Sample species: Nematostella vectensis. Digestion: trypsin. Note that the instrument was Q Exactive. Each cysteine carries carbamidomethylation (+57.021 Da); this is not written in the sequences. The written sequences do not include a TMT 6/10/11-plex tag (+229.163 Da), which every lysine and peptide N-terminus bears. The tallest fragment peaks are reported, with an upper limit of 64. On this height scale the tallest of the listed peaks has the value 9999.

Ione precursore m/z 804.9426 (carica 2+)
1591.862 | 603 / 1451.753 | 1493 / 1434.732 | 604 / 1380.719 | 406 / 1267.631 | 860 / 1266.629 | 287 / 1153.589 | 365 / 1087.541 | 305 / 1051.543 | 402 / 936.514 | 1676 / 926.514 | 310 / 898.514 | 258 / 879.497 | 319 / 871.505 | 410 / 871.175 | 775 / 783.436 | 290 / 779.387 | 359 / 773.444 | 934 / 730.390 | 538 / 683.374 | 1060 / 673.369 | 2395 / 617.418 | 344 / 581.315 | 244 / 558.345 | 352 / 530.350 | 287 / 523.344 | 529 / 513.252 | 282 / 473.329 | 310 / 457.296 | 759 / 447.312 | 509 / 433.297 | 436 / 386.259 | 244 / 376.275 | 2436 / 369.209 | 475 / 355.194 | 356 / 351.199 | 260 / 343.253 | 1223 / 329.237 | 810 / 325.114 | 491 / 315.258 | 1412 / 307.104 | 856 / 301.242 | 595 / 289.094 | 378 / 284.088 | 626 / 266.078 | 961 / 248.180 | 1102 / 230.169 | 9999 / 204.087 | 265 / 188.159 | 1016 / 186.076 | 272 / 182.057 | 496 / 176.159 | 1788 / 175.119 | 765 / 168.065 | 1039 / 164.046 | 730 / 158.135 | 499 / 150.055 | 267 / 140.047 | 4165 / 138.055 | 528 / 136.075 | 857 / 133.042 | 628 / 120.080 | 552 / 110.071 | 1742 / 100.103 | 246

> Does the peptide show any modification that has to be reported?
No, nothing to report.

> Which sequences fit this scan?
1. INTDGPVCFK (0.99)

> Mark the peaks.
{"imm F": 120.08, "imm C(cam)": 133.04, "whole tag": 230.17, "a(1)+": 315.26, "b(1)+": 343.25, "y(1)+": 376.28, "b(2)+": 457.30, "y(2)+": 523.34, "a(3)+": 530.35, "b(3)+": 558.35, "b(4)+": 673.37, "y(3)+": 683.37, "b(5)+": 730.39, "y(5)+": 879.50, "a(7)+": 898.51, "b(7)+": 926.51, "y(6)+": 936.51, "y(7)+": 1051.54, "y(9)+": 1266.63}

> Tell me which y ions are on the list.
y1, y2, y3, y5, y6, y7 and y9.

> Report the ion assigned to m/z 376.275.
The identity of the m/z 376.275 peak is y(1)+: the last residue (K), charge 1+.

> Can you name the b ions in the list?
b1, b2, b3, b4, b5 and b7.